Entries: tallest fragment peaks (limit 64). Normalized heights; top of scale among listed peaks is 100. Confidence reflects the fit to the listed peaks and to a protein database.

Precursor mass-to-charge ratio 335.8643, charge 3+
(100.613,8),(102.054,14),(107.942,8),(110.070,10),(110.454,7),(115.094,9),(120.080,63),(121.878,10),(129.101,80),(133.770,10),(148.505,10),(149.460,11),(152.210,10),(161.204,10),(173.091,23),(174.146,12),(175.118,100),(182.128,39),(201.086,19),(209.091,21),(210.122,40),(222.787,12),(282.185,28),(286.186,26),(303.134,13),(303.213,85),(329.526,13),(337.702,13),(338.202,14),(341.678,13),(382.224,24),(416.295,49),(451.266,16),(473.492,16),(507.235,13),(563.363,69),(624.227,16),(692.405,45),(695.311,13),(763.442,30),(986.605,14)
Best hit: NKAEFIKR [99%]
Chemical formula: C45H76N14O12; Share of listed intensity explained: 57%; Bonds covered: 6 of 7; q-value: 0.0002; Source protein: Uncharacterized protein (Fjoh_0998, A5FL81); Location: 64-71; Neutral mass: 1004.571 Da
Marked peaks:
175.12 y1
303.21 y2
563.36 y4
120.08 Imm-F
416.30 y3
692.41 y5
763.44 y6
282.19 y4^2
286.19 a3
382.22 y6^2
173.09 int AE-28
201.09 int AE
102.05 Imm-E
337.70 y5-18^2

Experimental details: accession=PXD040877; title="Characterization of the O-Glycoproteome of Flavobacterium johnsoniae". The sample is from Flavobacterium johnsoniae UW101. enzyme=trypsin. The peptides were measured on Orbitrap Fusion Lumos.